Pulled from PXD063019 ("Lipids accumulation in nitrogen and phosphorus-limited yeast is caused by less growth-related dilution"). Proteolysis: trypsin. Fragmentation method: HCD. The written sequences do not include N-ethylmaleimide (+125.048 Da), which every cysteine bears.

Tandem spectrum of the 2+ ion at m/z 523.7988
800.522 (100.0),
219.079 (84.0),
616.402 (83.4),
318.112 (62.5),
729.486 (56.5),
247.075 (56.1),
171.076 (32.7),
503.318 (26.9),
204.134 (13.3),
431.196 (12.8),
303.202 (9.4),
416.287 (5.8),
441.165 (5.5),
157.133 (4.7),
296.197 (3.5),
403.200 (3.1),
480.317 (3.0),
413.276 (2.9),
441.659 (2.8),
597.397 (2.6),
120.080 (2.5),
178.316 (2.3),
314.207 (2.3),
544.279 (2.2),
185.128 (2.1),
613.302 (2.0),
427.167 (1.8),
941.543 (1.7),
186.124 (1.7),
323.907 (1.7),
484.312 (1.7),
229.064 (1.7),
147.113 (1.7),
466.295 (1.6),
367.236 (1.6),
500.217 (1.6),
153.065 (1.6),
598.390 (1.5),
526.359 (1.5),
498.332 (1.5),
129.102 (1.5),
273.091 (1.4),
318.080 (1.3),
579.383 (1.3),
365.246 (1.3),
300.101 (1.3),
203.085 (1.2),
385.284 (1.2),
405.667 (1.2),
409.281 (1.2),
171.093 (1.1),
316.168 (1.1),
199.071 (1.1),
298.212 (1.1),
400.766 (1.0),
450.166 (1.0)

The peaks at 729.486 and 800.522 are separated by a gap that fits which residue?
The distance between the peaks is 71.036, which fits the residue mass of alanine (A), 71.037.

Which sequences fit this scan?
{"DMAILSLVGK": 0.99}

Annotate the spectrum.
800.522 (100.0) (y8),
219.079 (84.0) (a2),
616.402 (83.4) (y6),
318.112 (62.5) (b3),
729.486 (56.5) (y7),
247.075 (56.1) (b2),
171.076 (32.7) (?),
503.318 (26.9) (y5),
204.134 (13.3) (y2),
431.196 (12.8) (b4),
303.202 (9.4) (y3),
416.287 (5.8) (y4),
441.165 (5.5) (?),
157.133 (4.7) (int. AI-CO),
296.197 (3.5) (int. ILS-H2O),
403.200 (3.1) (a4),
480.317 (3.0) (?),
413.276 (2.9) (int. LSLV),
441.659 (2.8) (?),
597.397 (2.6) (?),
120.080 (2.5) (?),
178.316 (2.3) (?),
314.207 (2.3) (int. ILS),
544.279 (2.2) (b5),
185.128 (2.1) (int. AI),
613.302 (2.0) (b6-H2O),
427.167 (1.8) (?),
941.543 (1.7) (?),
186.124 (1.7) (y2-H2O),
323.907 (1.7) (?),
484.312 (1.7) (?),
229.064 (1.7) (b2-H2O),
147.113 (1.7) (y1),
466.295 (1.6) (?),
367.236 (1.6) (?),
500.217 (1.6) (?),
153.065 (1.6) (?),
598.390 (1.5) (y6-H2O),
526.359 (1.5) (?),
498.332 (1.5) (?),
129.102 (1.5) (y1-H2O),
273.091 (1.4) (?),
318.080 (1.3) (?),
579.383 (1.3) (?),
365.246 (1.3) (y7²⁺),
300.101 (1.3) (b3-H2O),
203.085 (1.2) (int. MA),
385.284 (1.2) (?),
405.667 (1.2) (?),
409.281 (1.2) (?),
171.093 (1.1) (?),
316.168 (1.1) (int. MAI),
199.071 (1.1) (?),
298.212 (1.1) (int. AIL),
400.766 (1.0) (y8²⁺),
450.166 (1.0) (?)

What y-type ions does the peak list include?
y1, y2, y3, y4, y5, y6, y7 and y8.